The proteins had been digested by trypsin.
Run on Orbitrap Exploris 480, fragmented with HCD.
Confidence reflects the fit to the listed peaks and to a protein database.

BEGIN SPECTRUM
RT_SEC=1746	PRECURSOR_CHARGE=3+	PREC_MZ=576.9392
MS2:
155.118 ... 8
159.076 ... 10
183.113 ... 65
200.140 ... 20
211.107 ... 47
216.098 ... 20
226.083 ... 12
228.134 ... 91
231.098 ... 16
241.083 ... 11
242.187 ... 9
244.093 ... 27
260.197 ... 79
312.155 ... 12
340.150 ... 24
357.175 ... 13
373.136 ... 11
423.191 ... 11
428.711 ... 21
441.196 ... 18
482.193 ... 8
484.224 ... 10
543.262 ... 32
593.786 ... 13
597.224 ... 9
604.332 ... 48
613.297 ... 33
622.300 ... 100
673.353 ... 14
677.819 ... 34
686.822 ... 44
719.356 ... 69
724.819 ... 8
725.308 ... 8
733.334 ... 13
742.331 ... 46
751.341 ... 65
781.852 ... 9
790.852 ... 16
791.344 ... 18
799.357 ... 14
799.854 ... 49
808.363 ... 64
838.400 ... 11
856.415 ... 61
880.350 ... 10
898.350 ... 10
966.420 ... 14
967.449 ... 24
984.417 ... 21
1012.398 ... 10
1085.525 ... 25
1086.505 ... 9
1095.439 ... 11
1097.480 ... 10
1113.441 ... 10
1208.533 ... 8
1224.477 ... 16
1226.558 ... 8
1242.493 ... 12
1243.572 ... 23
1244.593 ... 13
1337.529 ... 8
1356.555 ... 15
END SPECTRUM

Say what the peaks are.
260.20 -> y2+; 604.33 -> y5+; 719.36 -> y6+; 856.42 -> y7+; 428.71 -> y7++; 1085.53 -> y9+; 543.26 -> y9++; 593.79 -> y10++; 1243.57 -> y11+; 622.30 -> y11++; 686.82 -> y12++; 751.34 -> y13++; 808.36 -> y14++; 228.13 -> b2+; 357.18 -> b3+; 242.19 -> y2-H2O+; 838.40 -> y7-H2O+; 967.45 -> y8-NH3+; 484.22 -> y8-NH3++; 1226.56 -> y11-NH3+; 613.30 -> y11-H2O++; 677.82 -> y12-H2O++; 742.33 -> y13-H2O++; 799.36 -> y14-H2O++; 799.85 -> y14-NH3++; 211.11 -> b2-NH3+; 340.15 -> b3-NH3+; 200.14 -> a2+; 159.08 -> GT internal; 216.10 -> NT internal; 226.08 -> NE-H2O internal; 231.10 -> TE internal; 244.09 -> NE internal; 373.14 -> NEE internal

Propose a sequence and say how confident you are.
LNEEGTTQHN[Deamidated]NTEIK
Reliability: probable, 95%

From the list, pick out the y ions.
y2, y5, y6, y7, y9, y10, y11, y12, y13 and y14.